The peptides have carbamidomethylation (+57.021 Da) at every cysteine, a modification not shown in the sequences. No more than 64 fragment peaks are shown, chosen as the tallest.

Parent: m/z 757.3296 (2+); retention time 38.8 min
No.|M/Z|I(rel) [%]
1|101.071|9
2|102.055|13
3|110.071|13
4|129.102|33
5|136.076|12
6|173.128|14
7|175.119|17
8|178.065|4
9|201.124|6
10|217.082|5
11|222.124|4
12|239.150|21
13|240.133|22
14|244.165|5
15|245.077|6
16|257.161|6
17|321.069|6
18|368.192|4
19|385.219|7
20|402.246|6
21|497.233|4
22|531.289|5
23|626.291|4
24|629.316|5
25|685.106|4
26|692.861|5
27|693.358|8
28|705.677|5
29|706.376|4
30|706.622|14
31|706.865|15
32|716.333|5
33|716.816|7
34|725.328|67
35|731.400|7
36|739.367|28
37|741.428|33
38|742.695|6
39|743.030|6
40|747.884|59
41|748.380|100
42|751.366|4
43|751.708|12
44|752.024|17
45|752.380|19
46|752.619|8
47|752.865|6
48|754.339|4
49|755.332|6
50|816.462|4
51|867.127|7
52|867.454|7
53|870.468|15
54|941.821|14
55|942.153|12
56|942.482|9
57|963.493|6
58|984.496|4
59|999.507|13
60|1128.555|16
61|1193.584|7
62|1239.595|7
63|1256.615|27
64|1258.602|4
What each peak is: 244.165 -> y2 | 816.462 -> y7 | 963.493 -> y8 | 1193.584 -> y10 | 321.069 -> b2 | 129.102 -> y1-H2O | 725.328 -> parent-CH4SO²⁺ | 102.055 -> E immonium
Best match: CCTEM[+15.9949]SELRSPK
Match confidence: 90%
PTMs: oxidation on M5 | Formula: C58H100N18O23S3 | Precursor error: +5.0 ppm | Explained intensity: 17% | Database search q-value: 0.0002
Likely interfering peptide: QKQEEEPLEVQR, 2+, precursor 756.89. Ions: 175.119 -> y1 | 257.161 -> b2 | 385.219 -> b3 | 402.246 -> y3 | 531.289 -> y4 | 741.428 -> y6 | 870.468 -> y7 | 999.507 -> y8 | 1128.555 -> y9 | 1256.615 -> y10

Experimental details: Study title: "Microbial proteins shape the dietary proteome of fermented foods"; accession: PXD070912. Proteolysis: trypsin. Spectra from Orbitrap Exploris 480, fragmentation method HCD.